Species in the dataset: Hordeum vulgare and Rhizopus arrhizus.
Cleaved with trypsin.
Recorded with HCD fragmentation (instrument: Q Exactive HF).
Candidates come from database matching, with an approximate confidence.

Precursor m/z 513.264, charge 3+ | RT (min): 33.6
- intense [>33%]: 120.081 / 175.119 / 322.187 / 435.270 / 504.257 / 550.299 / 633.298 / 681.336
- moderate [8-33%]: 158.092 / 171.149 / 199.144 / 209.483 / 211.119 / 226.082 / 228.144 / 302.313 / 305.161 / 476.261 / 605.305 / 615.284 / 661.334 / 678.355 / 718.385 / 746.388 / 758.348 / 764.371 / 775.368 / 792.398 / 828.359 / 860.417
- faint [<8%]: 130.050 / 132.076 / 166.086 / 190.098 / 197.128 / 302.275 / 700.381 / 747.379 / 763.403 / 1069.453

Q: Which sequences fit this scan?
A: ARFEELNQDLFR
Estimated confidence: 0.99

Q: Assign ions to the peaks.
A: 120.08 imm F; 158.09 y1-NH3; 175.12 y1; 211.12 b2-NH3; 228.14 b2; 305.16 y2-NH3; 322.19 y2; 435.27 y3; 476.26 a4; 504.26 b4; 550.30 y4; 605.31 a5; 615.28 b5-H2O; 633.30 b5; 661.33 y5-NH3; 678.36 y5; 718.39 a6; 746.39 b6; 775.37 y6-NH3; 792.40 y6; 860.42 b7

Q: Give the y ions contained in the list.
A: y1, y2, y3, y4, y5 and y6.

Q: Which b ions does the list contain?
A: b2, b4, b5, b6 and b7.